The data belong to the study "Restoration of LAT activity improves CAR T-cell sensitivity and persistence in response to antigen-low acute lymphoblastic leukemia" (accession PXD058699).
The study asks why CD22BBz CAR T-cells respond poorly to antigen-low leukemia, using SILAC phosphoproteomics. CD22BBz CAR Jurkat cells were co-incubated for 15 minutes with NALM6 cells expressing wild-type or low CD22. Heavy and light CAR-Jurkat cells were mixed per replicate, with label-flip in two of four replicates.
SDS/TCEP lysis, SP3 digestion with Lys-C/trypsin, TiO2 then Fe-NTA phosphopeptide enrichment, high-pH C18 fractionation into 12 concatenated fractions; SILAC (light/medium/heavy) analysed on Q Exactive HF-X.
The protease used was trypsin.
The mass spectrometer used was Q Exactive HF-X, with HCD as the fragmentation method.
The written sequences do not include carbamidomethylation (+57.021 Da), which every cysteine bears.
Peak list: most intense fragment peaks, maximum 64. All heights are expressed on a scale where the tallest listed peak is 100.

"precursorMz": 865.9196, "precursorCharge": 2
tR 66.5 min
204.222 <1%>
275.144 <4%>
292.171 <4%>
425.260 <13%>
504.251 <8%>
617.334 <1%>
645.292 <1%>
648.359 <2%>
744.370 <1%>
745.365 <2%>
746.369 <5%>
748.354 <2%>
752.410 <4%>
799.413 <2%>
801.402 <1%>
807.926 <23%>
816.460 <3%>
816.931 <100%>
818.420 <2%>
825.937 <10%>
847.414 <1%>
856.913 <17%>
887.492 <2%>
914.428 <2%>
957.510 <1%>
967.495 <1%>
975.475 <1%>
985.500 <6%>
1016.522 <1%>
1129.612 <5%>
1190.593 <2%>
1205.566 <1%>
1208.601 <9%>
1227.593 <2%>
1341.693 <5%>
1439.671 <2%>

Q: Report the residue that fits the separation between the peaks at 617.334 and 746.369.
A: The residue mass of glutamate (E) is 129.043, which matches the gap of 129.035.

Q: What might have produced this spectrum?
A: ER(+6)PDLEAPAPGS(ph)PFR(+6) [0.99]

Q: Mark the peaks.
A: 425.26 (y3) | 914.43 (y8) | 1227.59 (y11) | 1439.67 (y13) | 801.40 (y14^2) | 292.17 (b2) | 504.25 (b4) | 617.33 (b5) | 746.37 (b6) | 985.50 (b9) | 648.36 (y6-98) | 816.46 (y8-98) | 887.49 (y9-98) | 1016.52 (y10-98) | 1129.61 (y11-98) | 1341.69 (y13-98) | 752.41 (y14-98^2) | 275.14 (b2-17) | 799.41 (b7-18) | 967.50 (b9-18) | 1208.60 (b12-98) | 957.51 (a9) | 816.93 (precursor-98^2) | 856.91 (precursor-18^2)

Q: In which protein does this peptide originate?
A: Kinesin-like protein KIF13B (KIF13B, Q9NQT8), residues 1633 to 1647.

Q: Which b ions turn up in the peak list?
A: b2, b4, b5, b6 and b9.

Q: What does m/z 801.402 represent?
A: The signal at m/z 801.402 corresponds to y14^2, namely the last 14 residues (RPDLEAPAPGSPFR), charge 2+.